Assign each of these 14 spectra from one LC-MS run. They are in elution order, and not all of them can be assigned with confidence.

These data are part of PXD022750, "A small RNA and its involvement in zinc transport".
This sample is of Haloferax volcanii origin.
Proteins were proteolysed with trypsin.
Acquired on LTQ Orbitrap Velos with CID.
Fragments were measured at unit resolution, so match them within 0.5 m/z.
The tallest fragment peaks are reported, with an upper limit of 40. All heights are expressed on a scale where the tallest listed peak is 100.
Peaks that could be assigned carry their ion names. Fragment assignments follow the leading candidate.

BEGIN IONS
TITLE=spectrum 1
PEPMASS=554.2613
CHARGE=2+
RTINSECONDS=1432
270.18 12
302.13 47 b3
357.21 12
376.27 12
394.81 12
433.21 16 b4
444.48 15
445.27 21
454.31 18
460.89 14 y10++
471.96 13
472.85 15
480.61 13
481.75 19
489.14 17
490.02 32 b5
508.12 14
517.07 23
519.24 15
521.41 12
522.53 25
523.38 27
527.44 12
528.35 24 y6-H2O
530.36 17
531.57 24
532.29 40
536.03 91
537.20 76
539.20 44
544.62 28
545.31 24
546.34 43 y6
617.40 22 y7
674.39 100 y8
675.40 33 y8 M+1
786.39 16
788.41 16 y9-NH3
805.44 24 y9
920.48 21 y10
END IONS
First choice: DADMGAGTVAAK via the M+1 peak
Reliability: 99%
PTMs: none
Theoretical neutral mass: 1105.5074 Da
Observed mass: 1106.508 Da (M+1 peak)
Residues whose order the peaks leave open: D1-A2, G7-K12

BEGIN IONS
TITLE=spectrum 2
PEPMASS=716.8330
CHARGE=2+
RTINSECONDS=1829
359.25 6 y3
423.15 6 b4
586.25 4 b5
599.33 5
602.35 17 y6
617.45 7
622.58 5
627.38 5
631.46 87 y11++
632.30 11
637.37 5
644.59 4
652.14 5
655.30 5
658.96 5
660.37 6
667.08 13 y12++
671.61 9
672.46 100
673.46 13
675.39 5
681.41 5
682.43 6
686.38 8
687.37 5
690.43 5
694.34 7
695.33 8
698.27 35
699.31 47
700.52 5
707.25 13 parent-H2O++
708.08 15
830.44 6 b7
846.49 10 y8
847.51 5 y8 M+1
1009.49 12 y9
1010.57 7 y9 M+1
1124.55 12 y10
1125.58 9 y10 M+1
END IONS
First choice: VAHDYEDAGDAIR via the M+1 peak
Reliability: 99%
PTMs: none
Theoretical neutral mass: 1430.6426 Da
Protein match: Uridylate kinase (pyrH, A0A558GF61)
Residues: 92-104
Observed mass: 1431.651 Da (M+1 peak)
Residues whose order the peaks leave open: E6-D7, A8-D10, A11-R13

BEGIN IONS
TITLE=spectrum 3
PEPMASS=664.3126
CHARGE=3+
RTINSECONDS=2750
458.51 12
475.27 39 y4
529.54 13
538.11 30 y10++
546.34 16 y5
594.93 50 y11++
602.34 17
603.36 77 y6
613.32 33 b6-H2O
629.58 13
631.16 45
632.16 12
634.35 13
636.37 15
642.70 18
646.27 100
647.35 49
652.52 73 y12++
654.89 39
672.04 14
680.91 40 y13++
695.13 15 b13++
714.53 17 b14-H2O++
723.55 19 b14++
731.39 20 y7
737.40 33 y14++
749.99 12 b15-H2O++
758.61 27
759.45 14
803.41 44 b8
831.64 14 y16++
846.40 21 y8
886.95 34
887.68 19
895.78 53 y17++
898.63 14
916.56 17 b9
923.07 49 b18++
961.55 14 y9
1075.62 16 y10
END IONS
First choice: TVESTLGDLNDDQGAN[Deamidated]NVK
Reliability: 55%
Other candidates: TVESTLGDLNDDQGANN[Deamidated]VK 40%
The fragments leave the site open.
Protein match: Small ribosomal subunit protein eS1 (rps3ae, A0A8T5CTT4)
Residues: 44-62
Observed mass: 1989.916 Da

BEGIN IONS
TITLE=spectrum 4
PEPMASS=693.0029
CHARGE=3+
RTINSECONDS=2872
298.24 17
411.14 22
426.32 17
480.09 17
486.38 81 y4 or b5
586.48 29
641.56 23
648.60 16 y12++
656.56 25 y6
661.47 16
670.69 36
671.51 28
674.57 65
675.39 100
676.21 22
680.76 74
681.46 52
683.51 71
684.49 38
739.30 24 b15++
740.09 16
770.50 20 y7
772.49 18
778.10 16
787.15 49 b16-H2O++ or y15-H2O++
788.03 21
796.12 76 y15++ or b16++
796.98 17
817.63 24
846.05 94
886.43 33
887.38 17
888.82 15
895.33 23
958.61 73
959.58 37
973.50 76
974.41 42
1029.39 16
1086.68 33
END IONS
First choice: DALDAGHTSYTSSNGIPELK via the M+1 peak
Reliability: 90%
PTMs: none
Theoretical neutral mass: 2074.9807 Da
Observed mass: 2075.987 Da (M+1 peak)
Residues whose order the peaks leave open: D1-T8, S9-S13, I16-K20

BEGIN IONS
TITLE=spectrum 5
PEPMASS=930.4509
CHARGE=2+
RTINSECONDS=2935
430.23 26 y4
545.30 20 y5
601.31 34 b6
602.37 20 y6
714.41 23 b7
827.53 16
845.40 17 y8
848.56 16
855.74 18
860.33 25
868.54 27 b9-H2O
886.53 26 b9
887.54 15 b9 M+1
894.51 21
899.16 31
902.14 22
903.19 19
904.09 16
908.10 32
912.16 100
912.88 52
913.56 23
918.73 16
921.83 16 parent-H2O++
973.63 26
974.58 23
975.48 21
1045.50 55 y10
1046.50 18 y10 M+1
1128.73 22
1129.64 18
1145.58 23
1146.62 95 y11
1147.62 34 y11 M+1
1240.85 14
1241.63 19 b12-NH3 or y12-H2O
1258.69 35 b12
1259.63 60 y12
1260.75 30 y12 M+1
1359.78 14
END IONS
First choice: VSSDLVITAENEGN[Deamidated]GPTR
Reliability: 95%
PTMs: deamidation on N14
Theoretical neutral mass: 1858.8909 Da
Observed mass: 1858.887 Da
Residues whose order the peaks leave open: V1-V6, N11-E12, G15-R18

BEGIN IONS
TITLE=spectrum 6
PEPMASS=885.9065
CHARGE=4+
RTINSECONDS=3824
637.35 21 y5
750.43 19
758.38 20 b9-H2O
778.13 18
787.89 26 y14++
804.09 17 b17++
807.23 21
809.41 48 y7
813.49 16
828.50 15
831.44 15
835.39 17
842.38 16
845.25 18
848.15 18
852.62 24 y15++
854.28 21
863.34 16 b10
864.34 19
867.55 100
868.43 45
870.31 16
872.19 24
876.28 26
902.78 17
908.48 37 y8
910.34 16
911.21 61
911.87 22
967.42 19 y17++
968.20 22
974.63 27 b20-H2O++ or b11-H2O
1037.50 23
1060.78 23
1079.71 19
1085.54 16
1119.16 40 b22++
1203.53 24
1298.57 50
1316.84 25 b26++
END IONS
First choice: DGLGGASFASEDLAEDAETEDRPAVQVGDPYTEK via the M+1 peak
Reliability: 90%
PTMs: none
Theoretical neutral mass: 3538.5860 Da
Protein match: Phosphoribosylformylglycinamidine synthase subunit PurL (purL, A0A558GFG7)
Residues: 201-234
Observed mass: 3539.597 Da (M+1 peak)
Residues whose order the peaks leave open: D1-S10, E11-A17, E18-T19, D21-R22, P23-Q26, G28-D29, P30-K34

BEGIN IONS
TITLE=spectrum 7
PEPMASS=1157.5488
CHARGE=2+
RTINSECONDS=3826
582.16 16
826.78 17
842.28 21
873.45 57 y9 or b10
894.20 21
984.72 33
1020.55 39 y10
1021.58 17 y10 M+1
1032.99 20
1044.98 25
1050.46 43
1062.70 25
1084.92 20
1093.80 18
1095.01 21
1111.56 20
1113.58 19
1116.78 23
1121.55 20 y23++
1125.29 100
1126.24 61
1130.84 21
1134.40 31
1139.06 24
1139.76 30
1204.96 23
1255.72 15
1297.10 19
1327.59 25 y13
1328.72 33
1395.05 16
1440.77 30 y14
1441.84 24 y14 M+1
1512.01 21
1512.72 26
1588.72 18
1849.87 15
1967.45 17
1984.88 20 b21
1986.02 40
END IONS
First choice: AVAAGADAVM[Oxidation]LGSYFAGTDEAPGR via the M+1 peak
Reliability: 90%
PTMs: oxidation on M10
Theoretical neutral mass: 2312.0743 Da
Protein match: Inosine-5'-monophosphate dehydrogenase (guaB, A0A6C0UX39)
Residues: 360-383
Observed mass: 2313.083 Da (M+1 peak)
Residues whose order the peaks leave open: V2-M10, G12-Y14, F15-A21, P22-R24

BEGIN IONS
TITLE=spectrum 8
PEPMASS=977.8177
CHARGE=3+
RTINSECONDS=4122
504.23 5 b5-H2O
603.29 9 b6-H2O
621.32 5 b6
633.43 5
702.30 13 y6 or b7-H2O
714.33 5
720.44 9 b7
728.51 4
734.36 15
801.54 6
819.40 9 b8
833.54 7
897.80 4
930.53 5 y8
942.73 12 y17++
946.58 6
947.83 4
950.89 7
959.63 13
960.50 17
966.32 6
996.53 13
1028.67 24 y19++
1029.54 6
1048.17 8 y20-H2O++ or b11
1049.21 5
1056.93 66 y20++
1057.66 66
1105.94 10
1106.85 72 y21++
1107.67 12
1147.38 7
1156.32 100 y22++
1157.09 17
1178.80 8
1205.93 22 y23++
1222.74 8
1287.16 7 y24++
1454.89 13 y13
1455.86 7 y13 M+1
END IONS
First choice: EGGDYVVVGN[Deamidated]GSQVDPVAEKLDLGYPPR
Reliability: 45%
Other candidates: EGGDYVVVGNGSQ[Deamidated]VDPVAEKLDLGYPPR 5%
The fragments leave the site open.
Observed mass: 2930.431 Da

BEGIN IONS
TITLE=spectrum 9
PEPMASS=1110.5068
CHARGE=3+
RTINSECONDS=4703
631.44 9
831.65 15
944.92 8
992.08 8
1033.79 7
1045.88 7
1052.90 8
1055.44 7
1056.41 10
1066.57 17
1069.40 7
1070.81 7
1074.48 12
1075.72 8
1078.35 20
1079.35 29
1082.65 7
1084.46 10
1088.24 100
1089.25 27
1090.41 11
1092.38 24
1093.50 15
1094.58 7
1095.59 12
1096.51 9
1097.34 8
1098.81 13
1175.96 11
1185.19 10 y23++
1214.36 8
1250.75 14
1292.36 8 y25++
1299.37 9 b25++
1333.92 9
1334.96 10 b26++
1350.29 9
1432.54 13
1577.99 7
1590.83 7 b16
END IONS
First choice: WSTLGSDTISAGESVVVQDTDEDGFAN[Deamidated]GDTVR
Reliability: 30%
Other candidates: WSTLGSDTISAGESVVVQDTDEDGFANGDTVR via the M+1 peak 5%
The 1 Da shift has two readings: isotope or deamidation.
Observed mass: 3328.499 Da

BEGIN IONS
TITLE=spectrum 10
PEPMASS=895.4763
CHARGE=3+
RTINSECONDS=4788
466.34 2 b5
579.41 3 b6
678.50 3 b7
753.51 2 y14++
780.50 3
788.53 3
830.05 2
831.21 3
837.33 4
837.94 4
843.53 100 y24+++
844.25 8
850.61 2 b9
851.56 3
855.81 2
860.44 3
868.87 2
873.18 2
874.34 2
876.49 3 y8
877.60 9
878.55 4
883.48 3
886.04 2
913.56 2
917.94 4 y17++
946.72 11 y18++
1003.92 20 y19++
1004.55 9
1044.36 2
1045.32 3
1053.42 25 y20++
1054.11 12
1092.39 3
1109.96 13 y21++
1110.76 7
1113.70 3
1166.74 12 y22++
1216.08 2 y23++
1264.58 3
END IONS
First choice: GVPVLLVN[Deamidated]GDTLSVTDRAEDIVSTGR
Reliability: 85%
PTMs: deamidation on N8
Theoretical neutral mass: 2683.4028 Da
Protein match: AAA family ATPase (FQA18_00705, A0A558GFI9)
Residues: 302-327
Observed mass: 2683.407 Da
Residues whose order the peaks leave open: G1-V2, D10-L12, S13-A18, E19-R26

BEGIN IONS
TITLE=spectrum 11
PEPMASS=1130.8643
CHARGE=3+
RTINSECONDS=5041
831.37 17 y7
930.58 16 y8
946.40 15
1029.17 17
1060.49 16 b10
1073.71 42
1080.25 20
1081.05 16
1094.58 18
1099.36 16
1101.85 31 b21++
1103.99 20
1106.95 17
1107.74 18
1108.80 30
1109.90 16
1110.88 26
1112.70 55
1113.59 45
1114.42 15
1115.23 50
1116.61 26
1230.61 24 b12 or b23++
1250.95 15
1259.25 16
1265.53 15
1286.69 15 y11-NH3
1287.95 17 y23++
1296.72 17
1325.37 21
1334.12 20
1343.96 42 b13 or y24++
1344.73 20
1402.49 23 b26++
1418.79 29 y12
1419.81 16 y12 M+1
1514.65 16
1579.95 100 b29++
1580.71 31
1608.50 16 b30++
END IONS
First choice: EASQEGTLEDGILDTLDALDDEEVDEELLGR via the M+1 peak
Reliability: 60%
Observed mass: 3389.571 Da (M+1 peak)

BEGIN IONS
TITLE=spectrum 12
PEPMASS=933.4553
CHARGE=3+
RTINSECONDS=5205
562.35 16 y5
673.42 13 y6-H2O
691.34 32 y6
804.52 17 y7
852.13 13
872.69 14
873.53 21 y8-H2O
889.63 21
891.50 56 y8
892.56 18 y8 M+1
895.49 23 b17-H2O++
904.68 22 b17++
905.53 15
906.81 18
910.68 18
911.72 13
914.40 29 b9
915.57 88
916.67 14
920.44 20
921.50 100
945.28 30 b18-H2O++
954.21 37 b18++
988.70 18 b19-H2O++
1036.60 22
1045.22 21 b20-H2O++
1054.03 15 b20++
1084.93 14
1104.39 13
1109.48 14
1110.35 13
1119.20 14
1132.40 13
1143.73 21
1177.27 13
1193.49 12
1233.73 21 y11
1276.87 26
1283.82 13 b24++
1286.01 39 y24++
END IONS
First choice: QVTVEANDGSHVVDLENVSIETQTGR via the M+1 peak
Reliability: 40%
Other candidates: QVTVEAN[Deamidated]DGSHVVDLENVSIETQTGR 25%; Q[Deamidated]VTVEANDGSHVVDLENVSIETQTGR 15%
Observed mass: 2797.344 Da (M+1 peak)

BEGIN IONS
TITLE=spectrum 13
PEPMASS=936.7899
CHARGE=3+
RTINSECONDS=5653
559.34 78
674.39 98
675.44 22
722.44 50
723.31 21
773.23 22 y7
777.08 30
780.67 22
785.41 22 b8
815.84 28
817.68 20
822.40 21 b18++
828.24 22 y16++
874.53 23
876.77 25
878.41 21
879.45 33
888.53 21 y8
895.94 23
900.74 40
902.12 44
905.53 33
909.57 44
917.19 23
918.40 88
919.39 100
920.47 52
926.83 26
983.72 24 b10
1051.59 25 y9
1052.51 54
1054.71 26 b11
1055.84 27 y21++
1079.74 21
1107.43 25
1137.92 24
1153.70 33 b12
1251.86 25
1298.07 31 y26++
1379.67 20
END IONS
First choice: LVEDLGASVVAVSDSSGGIYDPDGLDTR via the M+1 peak
Reliability: 90%
PTMs: none
Theoretical neutral mass: 2806.3509 Da
Observed mass: 2807.348 Da (M+1 peak)
Residues whose order the peaks leave open: L1-V2, E3-A7, S13-G18, P22-R28

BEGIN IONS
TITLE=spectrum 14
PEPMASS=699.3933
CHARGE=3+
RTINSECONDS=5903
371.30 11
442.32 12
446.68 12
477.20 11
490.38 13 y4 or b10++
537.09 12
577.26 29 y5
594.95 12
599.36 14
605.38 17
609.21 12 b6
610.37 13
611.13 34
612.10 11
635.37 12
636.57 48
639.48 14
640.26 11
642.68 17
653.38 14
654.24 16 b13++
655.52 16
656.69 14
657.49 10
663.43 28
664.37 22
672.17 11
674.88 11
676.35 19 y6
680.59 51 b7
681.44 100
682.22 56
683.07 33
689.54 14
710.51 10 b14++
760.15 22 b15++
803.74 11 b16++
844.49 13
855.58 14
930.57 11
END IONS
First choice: VAPVIEAIADLDVLVSVDTR via the M+1 peak
Reliability: 90%
PTMs: none
Theoretical neutral mass: 2094.1572 Da
Protein match: Probable bifunctional folylpolyglutamate synthase/dihydropteroate synthase (folCP, D4GW05)
Residues: 632-651
Observed mass: 2095.158 Da (M+1 peak)
Residues whose order the peaks leave open: V1-E6, I8-V13, V17-R20